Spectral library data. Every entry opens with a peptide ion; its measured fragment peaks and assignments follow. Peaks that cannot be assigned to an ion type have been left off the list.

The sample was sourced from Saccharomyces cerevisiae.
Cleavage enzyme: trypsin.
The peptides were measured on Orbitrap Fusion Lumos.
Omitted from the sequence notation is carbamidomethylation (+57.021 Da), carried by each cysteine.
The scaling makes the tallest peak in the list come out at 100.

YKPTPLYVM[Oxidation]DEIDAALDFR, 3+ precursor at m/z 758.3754
120.081 8 imm F
136.076 13 imm Y
171.113 3 int. PT-CO
175.119 6 y1
183.149 4 int. PL-CO
199.107 4 int. PT
201.123 8 int. ID-CO
211.144 5 int. PL
229.118 6 int. ID
245.077 11 int. DE
258.109 3 int. DAA
263.070 4 int. M[Oxidation]D
292.165 13 b2
322.187 51 y2
327.203 2 int. KPT
358.161 3 int. DEI
362.138 3 int. VM[Oxidation]D
374.208 6 int. PLY
392.113 4 int. M[Oxidation]DE
409.244 6 int. PTPL
437.214 12 y3
473.239 2 b4-NH3
473.276 4 int. PLYV
490.267 4 b4
491.181 2 int. VM[Oxidation]DE
550.298 19 y4
572.307 5 int. PTPLY
612.801 4 b10^2
621.336 30 y5
671.380 6 int. PTPLYV
677.327 3 b11^2
682.392 2 b6-H2O
692.373 43 y6
700.402 7 b6
735.338 4 int. PLYVM[Oxidation]D
789.389 2 y7-H2O
791.377 3 b13^2
807.400 100 y7
860.434 3 y15-CH4SO^2
863.467 10 b7
892.431 9 y15^2
920.485 37 y8
962.538 9 b8
1031.512 3 y9-H2O
1049.527 11 y9
1109.573 4 b9
1146.543 2 y10-H2O
1164.553 20 y10
1224.590 4 b10
1247.587 4 y11-CH4SO
1311.585 5 y11
1353.636 8 b11
Assignment confidence: 0.98

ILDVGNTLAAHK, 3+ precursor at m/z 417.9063
110.071 13 imm H
129.102 21 y1-H2O
130.086 11 y1-NH3
147.113 18 y1
199.180 100 a2
227.175 27 b2
266.161 10 y2-H2O
284.172 21 y2
312.178 6 y6-NH3^2
342.203 6 b3
355.209 16 y3
426.246 33 y4
455.759 9 y9^2
539.331 22 y5
640.378 16 y6
754.421 13 y7
793.433 14 y8-H2O
794.421 17 y8-NH3
811.443 67 y8
910.513 10 y9
1025.537 7 y10
Assignment confidence: 0.99

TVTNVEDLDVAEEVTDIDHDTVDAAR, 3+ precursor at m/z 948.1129
173.128 100 a2
175.119 15 y1
186.124 17 int. NV-CO
201.087 9 int. AE
201.123 59 b2
214.118 7 int. NV
216.098 61 int. TN
229.118 13 int. VE
284.160 7 b3-H2O
297.156 9 int. VTN-H2O
302.171 13 b3
315.166 29 int. VTN
317.193 42 y3
330.130 12 int. AEE
344.144 21 int. VED
398.203 27 b4-H2O
399.185 11 b4-NH3
416.214 19 b4
429.199 9 int. VAEE
432.221 15 y4
444.209 7 int. TNVE
473.188 20 int. EDLD
497.271 7 b5-H2O
498.258 8 b5-NH3
515.283 28 b5
632.336 32 y6
664.806 13 y12^2
714.343 15 y13^2
747.362 24 y7
778.864 17 y14^2
843.384 23 y15^2
870.395 9 y16-NH3^2
878.903 57 y16^2
884.423 68 y8
928.437 39 y17^2
985.951 35 y18^2
999.449 67 y9
1042.490 25 y19^2
1091.500 7 y20-NH3^2
1100.007 47 y20^2
1112.531 45 y10
1155.522 26 y21-H2O^2
1164.526 57 y21^2
1214.062 20 y22^2
1227.560 40 y11
1271.089 9 y23^2
1321.601 15 y24^2
1328.609 76 y12
1427.675 34 y13
1556.719 24 y14
1685.760 22 y15
1756.799 27 y16
Assignment confidence: 0.99